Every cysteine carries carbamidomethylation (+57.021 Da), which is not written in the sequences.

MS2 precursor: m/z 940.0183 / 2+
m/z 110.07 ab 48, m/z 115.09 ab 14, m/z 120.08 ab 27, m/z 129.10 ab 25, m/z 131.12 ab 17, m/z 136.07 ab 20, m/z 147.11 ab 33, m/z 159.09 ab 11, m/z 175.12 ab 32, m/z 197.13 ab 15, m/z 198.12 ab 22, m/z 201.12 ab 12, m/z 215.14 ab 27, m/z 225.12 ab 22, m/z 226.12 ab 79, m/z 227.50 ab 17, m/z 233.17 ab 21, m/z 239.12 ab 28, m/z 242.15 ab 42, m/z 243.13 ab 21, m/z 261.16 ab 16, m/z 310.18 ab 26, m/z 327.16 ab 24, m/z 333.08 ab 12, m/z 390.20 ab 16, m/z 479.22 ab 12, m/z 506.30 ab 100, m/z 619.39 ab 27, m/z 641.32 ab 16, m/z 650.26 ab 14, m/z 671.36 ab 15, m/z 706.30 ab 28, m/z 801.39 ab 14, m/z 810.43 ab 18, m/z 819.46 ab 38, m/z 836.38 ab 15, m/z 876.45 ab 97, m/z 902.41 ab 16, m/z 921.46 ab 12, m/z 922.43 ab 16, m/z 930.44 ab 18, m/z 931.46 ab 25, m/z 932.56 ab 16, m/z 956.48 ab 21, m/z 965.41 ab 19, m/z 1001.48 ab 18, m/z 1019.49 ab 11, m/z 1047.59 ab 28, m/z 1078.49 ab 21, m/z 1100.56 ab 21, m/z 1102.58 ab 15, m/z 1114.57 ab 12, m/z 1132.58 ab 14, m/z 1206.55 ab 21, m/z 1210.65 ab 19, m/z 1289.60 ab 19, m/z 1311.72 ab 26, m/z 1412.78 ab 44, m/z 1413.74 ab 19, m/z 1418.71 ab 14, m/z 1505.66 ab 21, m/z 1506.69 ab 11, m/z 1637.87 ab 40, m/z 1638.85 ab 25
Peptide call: LQPQTTYDITVLPVYK - 99%
PTMs: none
Error: +4.4 ppm
Source protein: Collagen alpha-1(XII) chain (COL12A1, F1N401)
Protein positions: 1055-1070
Taxon: Bos taurus
Measured neutral mass: 1878.022 Da
Residues whose order the peaks leave open: L1-Q2, P3-Q4, D8-V11, P13-V14
Matched peaks:
m/z 506.30: y4
m/z 1412.78: y12
m/z 242.15: b2
m/z 1637.87: y14
m/z 819.46: y14++
m/z 147.11: y1
m/z 706.30: internal-PQTTYD
m/z 1047.59: y9
m/z 619.39: y5
m/z 310.18: y2
m/z 1311.72: y11
m/z 225.12: b2-NH3
m/z 136.07: Y immonium
m/z 1210.65: y10
m/z 810.43: y14-H2O++

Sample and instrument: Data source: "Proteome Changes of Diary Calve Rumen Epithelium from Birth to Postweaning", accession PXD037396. The biological material was derived from Bos taurus. The digesting enzyme was trypsin. Acquisition: HCD on Q Exactive HF.